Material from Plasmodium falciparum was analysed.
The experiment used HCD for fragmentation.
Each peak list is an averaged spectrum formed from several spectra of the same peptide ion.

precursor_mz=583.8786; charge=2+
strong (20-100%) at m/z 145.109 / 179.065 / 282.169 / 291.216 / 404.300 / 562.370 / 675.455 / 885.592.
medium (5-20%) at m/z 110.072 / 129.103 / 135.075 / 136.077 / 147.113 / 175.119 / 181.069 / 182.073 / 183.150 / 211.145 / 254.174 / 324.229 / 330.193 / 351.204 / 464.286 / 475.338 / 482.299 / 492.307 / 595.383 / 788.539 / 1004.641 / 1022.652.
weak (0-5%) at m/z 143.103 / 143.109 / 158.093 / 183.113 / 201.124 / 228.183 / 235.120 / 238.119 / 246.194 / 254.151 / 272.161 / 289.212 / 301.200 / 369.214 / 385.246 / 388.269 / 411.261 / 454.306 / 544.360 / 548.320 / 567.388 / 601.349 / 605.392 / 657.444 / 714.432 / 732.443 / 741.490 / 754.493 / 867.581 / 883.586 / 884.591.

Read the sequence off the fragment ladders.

A neutral mass of 1165.743 Da follows from the precursor at m/z 583.8786 with charge 2+.

y series, read from the C-terminus, starting from water plus a proton (19.018):
y1 291.216: +272.198 = K(+144.10)
y2 404.300: +113.084 = L/I
y3 475.338: +71.038 = A
y4 562.370: +87.032 = S
y5 675.455: +113.085 = L/I
y6 788.539: +113.084 = L/I
y7 885.592: +97.053 = P
From the final y ion to the full peptide (MH+): 281.16 = H with the terminal +144.10

b series, N-terminal end first, starting from the mass of a proton (1.007):
b1 282.169: +281.162 = H with the terminal +144.10
b3 492.307: +210.138 = a mass that would fit L/I + P
b4 605.392: +113.085 = L/I

Sequence matched: [+144.1021]-HPIISALK[+144.1021] (theoretical mass 1165.743 Da). The ladders do not distinguish L from I.

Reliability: 99%
Annotated peaks: 110.07 -> H immonium; 145.11 -> cleaved tag; 183.11 -> int. IS-18; 183.15 -> int. PI-28; 201.12 -> int. IS; 211.15 -> int. PI; 254.15 -> int. ISA-18; 254.17 -> a1; 272.16 -> int. ISA; 282.17 -> b1; 291.22 -> y1; 324.23 -> int. PII; 385.25 -> int. IISA; 404.30 -> y2; 411.26 -> int. PIIS; 475.34 -> y3; 482.30 -> int. PIISA; 492.31 -> b3; 544.36 -> y4-18; 562.37 -> y4; 595.38 -> int. PIISAL; 605.39 -> b4; 657.44 -> y5-18; 675.46 -> y5; 788.54 -> y6; 867.58 -> y7-18; 885.59 -> y7